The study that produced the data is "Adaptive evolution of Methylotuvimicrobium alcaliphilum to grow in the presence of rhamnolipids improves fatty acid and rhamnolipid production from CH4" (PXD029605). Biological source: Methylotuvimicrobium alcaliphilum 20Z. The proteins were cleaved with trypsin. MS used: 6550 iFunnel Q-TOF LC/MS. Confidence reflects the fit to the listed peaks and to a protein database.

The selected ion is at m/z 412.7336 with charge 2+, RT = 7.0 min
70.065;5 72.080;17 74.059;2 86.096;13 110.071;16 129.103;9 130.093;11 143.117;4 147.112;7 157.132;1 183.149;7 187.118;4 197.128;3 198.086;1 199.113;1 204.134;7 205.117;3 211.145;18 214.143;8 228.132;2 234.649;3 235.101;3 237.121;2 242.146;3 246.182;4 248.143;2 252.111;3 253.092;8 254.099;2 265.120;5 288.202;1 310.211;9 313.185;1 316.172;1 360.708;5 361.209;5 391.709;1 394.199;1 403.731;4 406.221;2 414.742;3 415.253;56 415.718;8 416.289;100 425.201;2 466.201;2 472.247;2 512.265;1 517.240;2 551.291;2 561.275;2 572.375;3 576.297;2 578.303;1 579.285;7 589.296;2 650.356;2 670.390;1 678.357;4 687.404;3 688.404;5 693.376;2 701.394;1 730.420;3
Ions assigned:
416.289 y4+
72.080 imm(V)
110.071 imm(H)
86.096 imm(L/I)
129.103 y1-H2O+
253.092 b2+
147.112 y1+
579.285 b6+
246.182 y2+
678.357 b7+
403.731 prec-H2O++
572.375 y6+
687.404 y7+
466.201 b5+
650.356 a7+
561.275 b6-H2O+
551.291 a6+
670.390 y7-NH3+
Putative IDs: {"HN[Deamidated]GVGLVK": "very high, 98%"}
Modifications: deamidation on N2
Molecular formula: C36H61N11O11
Calculated mass: 823.4552 Da
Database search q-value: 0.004
Protein: 3-hexulose-6-phosphate synthase (hps1, G4T0K5)
Species: Methylotuvimicrobium alcaliphilum
Measured neutral mass: 823.453 Da